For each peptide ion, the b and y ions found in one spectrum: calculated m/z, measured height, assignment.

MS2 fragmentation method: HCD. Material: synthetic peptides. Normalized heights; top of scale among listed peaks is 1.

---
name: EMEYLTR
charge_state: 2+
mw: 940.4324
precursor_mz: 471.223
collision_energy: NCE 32
x: [175.119,261.090,276.167,276.661,389.251,390.133,406.702,552.314,681.357,812.397]
rel_int: [0.34,0.12,0.86,0.03,1.00,0.02,0.01,0.94,0.78,0.06]
assignment: ["y1","b2","y2","y4^2","y3","b3","y6^2","y4","y5","y6"]

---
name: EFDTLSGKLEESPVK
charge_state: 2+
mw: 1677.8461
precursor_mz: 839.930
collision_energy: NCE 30
x: [147.113,246.181,277.118,343.234,392.145,430.266,493.193,493.779,537.295,559.309,593.838,606.277,625.301,644.361,688.351,693.309,701.875,775.409,801.435,878.425,929.530,986.552,991.509,1073.584,1120.552,1186.668,1249.595,1287.715,1336.627,1402.742,1532.748]
rel_int: [0.26,0.02,0.08,0.28,0.09,0.37,0.17,0.01,0.07,0.12,0.06,0.07,0.02,0.38,0.14,0.02,0.33,0.17,0.27,0.04,0.11,0.49,0.07,1.00,0.07,0.26,0.13,0.14,0.11,0.13,0.06]
assignment: ["y1","y2","b2","y3","b3","y4","b4","y9^2","y10^2","y5","y11^2","b5","b11^2","y12^2","y6","b6","y13^2","y14^2","y7","b8","y8","y9","b9","y10","b10","y11","b11","y12","b12","y13","b14"]

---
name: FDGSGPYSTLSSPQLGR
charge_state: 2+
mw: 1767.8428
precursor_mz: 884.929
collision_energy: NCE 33
x: [175.119,232.140,263.103,320.124,345.224,407.156,464.178,473.283,561.230,570.336,653.344,657.368,681.854,724.294,744.400,753.881,811.326,857.484,912.373,958.532,1025.457,1045.564,1208.627,1305.680,1362.701,1449.733,1506.755,1594.738,1621.782]
rel_int: [0.14,0.29,0.17,0.13,0.18,0.04,0.05,0.04,0.01,0.77,0.17,0.49,0.05,0.05,1.00,0.02,0.03,0.64,0.02,0.71,0.01,0.84,0.17,0.36,0.24,0.04,0.04,0.01,0.01]
assignment: ["y1","y2","b2","b3","y3","b4","b5","y4","b6","y5","y12^2","y6","y13^2","b7","y7","y15^2","b8","y8","b9","y9","b10","y10","y11","y12","y13","y14","y15","b16","y16"]

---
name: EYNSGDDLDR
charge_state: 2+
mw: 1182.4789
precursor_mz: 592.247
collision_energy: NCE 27
x: [175.119,290.146,293.113,403.230,407.156,446.194,494.188,518.257,633.284,690.305,777.337,891.380]
rel_int: [0.23,0.26,0.23,0.20,0.08,0.13,0.05,0.32,0.31,0.92,1.00,1.00]
assignment: ["y1","y2","b2","y3","b3","y8^2","b4","y4","y5","y6","y7","y8"]

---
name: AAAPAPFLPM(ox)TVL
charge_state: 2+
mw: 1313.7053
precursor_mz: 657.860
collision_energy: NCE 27
x: [132.102,143.081,214.119,231.170,311.171,332.218,382.208,576.306,626.330,689.390,739.414,933.511,983.502,1084.550,1101.601,1183.618]
rel_int: [0.07,0.29,0.37,0.15,0.20,0.03,0.49,1.00,0.14,0.16,0.67,0.32,0.12,0.30,0.18,0.06]
assignment: ["y1","b2","b3","y2","b4","y3","b5","y5","b7","y6","b8","y8","b10","b11","y10","b12"]